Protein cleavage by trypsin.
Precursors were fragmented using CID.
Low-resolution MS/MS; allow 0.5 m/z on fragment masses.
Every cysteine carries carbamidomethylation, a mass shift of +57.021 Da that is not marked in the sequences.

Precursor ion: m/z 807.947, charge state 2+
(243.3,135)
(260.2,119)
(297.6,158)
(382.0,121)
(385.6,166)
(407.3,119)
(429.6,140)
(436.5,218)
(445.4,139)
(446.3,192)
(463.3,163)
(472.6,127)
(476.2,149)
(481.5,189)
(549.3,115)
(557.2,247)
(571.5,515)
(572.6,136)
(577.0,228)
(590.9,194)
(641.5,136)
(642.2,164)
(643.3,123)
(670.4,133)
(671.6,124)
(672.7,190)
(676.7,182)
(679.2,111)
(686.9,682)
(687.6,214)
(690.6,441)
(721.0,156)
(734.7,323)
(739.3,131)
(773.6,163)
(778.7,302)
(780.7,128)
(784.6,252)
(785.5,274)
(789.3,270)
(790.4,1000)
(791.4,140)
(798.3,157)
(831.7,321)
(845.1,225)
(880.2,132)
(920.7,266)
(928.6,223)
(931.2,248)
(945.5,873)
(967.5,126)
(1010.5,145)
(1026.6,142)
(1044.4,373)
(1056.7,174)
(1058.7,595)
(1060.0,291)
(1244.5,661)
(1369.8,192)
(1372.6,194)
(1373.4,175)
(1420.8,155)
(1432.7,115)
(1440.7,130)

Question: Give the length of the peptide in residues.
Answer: 14 residues long.

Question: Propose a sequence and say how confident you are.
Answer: IEKGELNMEPLTLK
Estimated probability: 99%

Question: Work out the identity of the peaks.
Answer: b2 or y2-17 (243.3), y2 (260.2), b5 (557.2), y5 (571.5), y5 isotope (572.6), b6 (670.4), y12^2 (686.9), b7 (784.6), y7 (831.7), y8-17 (928.6), y8 (945.5), b9-18 (1026.6), b9 (1044.4), y9 (1058.7), y11 (1244.5), y12 (1372.6)

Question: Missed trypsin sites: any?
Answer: 1, after K3.

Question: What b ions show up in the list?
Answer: b5, b6, b7 and b9.

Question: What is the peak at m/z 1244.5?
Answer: The m/z 1244.5 peak is y11, meaning the last 11 residues (GELNMEPLTLK), charge 1+.

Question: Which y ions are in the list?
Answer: y2, y5, y7, y8, y9, y11 and y12.